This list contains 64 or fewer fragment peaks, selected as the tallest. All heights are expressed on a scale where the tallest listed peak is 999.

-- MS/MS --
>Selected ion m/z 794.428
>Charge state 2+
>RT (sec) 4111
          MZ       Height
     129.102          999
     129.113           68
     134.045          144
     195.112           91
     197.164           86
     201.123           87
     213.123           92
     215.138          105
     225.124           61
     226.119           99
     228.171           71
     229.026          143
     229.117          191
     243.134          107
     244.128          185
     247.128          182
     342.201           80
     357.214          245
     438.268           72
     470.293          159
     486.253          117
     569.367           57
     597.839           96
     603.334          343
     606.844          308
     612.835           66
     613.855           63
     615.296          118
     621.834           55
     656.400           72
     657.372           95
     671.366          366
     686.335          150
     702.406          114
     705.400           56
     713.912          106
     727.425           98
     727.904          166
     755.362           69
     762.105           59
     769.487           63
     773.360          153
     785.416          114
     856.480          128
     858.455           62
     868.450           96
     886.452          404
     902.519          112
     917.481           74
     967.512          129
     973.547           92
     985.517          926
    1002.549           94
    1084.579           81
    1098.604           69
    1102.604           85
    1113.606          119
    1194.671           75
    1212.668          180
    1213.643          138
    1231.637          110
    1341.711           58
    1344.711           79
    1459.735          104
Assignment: KDIEEASLVKVELD [confident]
Formula: C69H118N16O26 | Theoretical neutral mass: 1586.8403 Da | Matched intensity: 71% | Cleavages seen: 13 of 13 | Protein: Neurofilament medium polypeptide (NEFM, P07197) | Protein positions: 208-221 | Taxon: Homo sapiens | Neutral mass: 1586.841 Da
Annotated peaks: 134.045 -> y1 | 201.123 -> internal SL | 215.138 -> internal IE-28 | 225.124 -> internal IE-18 | 226.119 -> b2-18 | 228.171 -> internal VK | 229.117 -> y2-18 | 243.134 -> internal IE | 244.128 -> b2 | 247.128 -> y2 | 342.201 -> internal VEL | 357.214 -> b3 | 470.293 -> internal KVEL | 486.253 -> b4 | 597.839 -> b11-18^2 | 603.334 -> y5 | 606.844 -> b11^2 | 615.296 -> b5 | 671.366 -> b12^2 | 686.335 -> b6 | 702.406 -> y6 | 727.904 -> b13^2 | 755.362 -> b7-18 | 773.360 -> b7 | 785.416 -> prec-18^2 | 858.455 -> a8 | 868.450 -> b8-18 | 886.452 -> b8 | 902.519 -> y8 | 967.512 -> b9-18 | 973.547 -> y9 | 985.517 -> b9 | 1084.579 -> y10-18 | 1102.604 -> y10 | 1113.606 -> b10 | 1194.671 -> b11-18 | 1212.668 -> b11 | 1213.643 -> y11-18 | 1231.637 -> y11 | 1341.711 -> b12 | 1344.711 -> y12 | 1459.735 -> y13

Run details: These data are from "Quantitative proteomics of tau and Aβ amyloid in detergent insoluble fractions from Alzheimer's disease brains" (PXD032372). The biological material was derived from Homo sapiens. Experimental condition: material: frontal cortex; clinical group: Alzheimer's disease. Digestion was done with Lys-N. Fragment spectra were generated by HCD and measured on Orbitrap Eclipse.